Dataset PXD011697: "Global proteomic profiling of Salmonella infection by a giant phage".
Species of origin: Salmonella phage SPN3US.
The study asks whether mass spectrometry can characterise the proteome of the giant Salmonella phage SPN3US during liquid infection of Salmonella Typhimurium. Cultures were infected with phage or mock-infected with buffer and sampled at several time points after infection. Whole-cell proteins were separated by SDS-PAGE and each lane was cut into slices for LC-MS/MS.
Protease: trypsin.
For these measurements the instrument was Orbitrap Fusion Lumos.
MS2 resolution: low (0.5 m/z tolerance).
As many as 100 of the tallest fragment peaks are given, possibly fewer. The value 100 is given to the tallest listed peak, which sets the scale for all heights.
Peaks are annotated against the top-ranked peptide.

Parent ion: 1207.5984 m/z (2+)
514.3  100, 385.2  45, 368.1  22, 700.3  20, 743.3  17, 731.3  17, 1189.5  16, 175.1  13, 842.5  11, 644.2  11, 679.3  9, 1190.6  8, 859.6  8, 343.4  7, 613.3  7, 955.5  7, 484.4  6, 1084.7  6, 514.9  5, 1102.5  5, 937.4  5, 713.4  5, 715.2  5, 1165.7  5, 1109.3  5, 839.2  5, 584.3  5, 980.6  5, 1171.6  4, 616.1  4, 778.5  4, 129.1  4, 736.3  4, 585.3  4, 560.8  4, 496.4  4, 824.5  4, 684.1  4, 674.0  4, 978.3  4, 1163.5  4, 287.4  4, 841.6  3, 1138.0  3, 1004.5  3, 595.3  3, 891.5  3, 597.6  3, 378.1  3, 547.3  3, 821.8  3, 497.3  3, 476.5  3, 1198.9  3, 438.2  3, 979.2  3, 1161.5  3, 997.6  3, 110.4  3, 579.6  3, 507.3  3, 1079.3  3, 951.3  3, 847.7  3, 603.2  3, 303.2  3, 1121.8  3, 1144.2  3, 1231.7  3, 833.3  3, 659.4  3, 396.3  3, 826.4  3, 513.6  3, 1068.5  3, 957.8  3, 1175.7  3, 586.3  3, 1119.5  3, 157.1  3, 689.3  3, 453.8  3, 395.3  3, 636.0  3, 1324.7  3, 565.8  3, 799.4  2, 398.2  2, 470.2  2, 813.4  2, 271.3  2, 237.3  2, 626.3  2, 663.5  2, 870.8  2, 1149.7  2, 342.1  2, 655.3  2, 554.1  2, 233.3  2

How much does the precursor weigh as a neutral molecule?
Applying (m/z − 1.00728) × 2 yields 2413.182 Da.

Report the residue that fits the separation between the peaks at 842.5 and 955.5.
Difference 113.0, in line with leucine or isoleucine (L/I) (residue mass 113.1).

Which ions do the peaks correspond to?
mz,ion
547.3,y5
731.3,y7
859.6,y8
1102.5,y10
1231.7,y11
378.1,b3
507.3,b4
644.2,b5
743.3,b6
842.5,b7
955.5,b8
1068.5,b9
129.1,y1-H2O
713.4,y7-H2O
841.6,y8-H2O
1084.7,y10-H2O
626.3,b5-H2O
824.5,b7-H2O
937.4,b8-H2O
715.2,a6

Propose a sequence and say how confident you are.
M[+15.9949]TEEHVVLLDEQDKPSGTLEK
Confidence: 0.90

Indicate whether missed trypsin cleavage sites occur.
None were missed.

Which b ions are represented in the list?
b3, b4, b5, b6, b7, b8 and b9.

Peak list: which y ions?
y5, y7, y8, y10 and y11.

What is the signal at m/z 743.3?
m/z 743.3: b6, the first 6 residues (MTEEHV), charge 1+.